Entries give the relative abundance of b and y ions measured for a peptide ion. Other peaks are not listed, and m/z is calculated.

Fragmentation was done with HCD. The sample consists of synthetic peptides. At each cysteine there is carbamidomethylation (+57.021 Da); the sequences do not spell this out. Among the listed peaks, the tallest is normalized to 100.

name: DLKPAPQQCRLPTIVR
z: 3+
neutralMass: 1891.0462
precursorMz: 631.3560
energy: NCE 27
peaks:
- [175.119, 2, "y1"]
- [684.382, 4, "y11^2"]
- [719.901, 3, "y12^2"]
- [768.427, 100, "y13^2"]
- [832.475, 3, "y14^2"]

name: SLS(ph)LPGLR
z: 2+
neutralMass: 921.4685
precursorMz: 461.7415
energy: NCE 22
peaks:
- [175.119, 3, "y1"]
- [201.123, 37, "b2"]
- [221.642, 6, "y4^2"]
- [345.224, 4, "y3"]
- [368.122, 10, "b3"]
- [418.225, 6, "y7^2"]
- [442.277, 100, "y4"]
- [555.361, 15, "y5"]
- [722.360, 63, "y6"]

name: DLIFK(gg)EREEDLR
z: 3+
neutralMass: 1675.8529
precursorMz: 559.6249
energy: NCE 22
peaks:
- [229.118, 25, "b2"]
- [288.203, 11, "y2"]
- [342.202, 11, "b3"]
- [409.212, 1, "y6^2"]
- [473.733, 6, "y7^2"]
- [489.271, 1, "b4"]
- [508.780, 1, "b7^2"]
- [594.802, 14, "y8^2"]
- [661.315, 1, "y5"]
- [668.336, 100, "y9^2"]
- [695.336, 6, "b10^2"]
- [724.878, 76, "y10^2"]
- [731.409, 1, "b5"]

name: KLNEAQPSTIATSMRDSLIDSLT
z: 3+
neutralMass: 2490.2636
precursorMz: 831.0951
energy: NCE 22
peaks:
- [120.066, 11, "y1"]
- [233.150, 16, "y2"]
- [320.182, 5, "y3"]
- [435.209, 11, "y4"]
- [541.796, 7, "b10^2"]
- [548.293, 7, "y5"]
- [556.309, 7, "b5"]
- [577.314, 14, "b11^2"]
- [627.838, 7, "b12^2"]
- [671.354, 5, "b13^2"]
- [684.367, 7, "b6"]
- [814.925, 9, "b15^2"]
- [868.452, 5, "b8"]
- [915.954, 27, "b17^2"]
- [969.500, 7, "b9"]
- [972.496, 91, "b18^2"]
- [1029.038, 80, "b19^2"]
- [1086.552, 39, "b20^2"]
- [1130.068, 100, "b21^2"]
- [1186.610, 9, "b22^2"]